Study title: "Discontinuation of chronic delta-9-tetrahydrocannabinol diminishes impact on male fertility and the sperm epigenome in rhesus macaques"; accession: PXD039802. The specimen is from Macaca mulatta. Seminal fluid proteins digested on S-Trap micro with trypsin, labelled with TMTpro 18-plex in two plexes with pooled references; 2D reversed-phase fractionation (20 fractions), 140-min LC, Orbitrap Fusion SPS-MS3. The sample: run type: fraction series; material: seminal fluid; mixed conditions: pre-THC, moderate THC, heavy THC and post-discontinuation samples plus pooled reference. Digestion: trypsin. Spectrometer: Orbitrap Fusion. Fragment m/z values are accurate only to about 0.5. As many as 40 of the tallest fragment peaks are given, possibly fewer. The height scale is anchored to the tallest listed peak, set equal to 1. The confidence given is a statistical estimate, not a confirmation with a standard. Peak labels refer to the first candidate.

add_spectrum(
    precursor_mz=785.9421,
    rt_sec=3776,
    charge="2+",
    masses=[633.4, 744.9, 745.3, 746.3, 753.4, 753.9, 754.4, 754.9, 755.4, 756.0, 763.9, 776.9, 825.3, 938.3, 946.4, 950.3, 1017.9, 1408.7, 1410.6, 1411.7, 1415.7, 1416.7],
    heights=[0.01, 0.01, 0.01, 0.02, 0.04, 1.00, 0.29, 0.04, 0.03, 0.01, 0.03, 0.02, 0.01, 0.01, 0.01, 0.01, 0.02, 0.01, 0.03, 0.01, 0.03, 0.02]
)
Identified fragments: no assignments
Top hit: [TMTpro]-SQLLTVTM[Oxidation]TTR, 90%
Chemical formula: C60[13C]7H120N16[15N]2O22S
Bonds covered: 0 of 10
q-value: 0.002
Protein match: VWFA domain-containing protein (LOC715292, F6Q2F7)
Protein positions: 621-631
Taxon: Macaca mulatta
Order taken from the database: S1-R11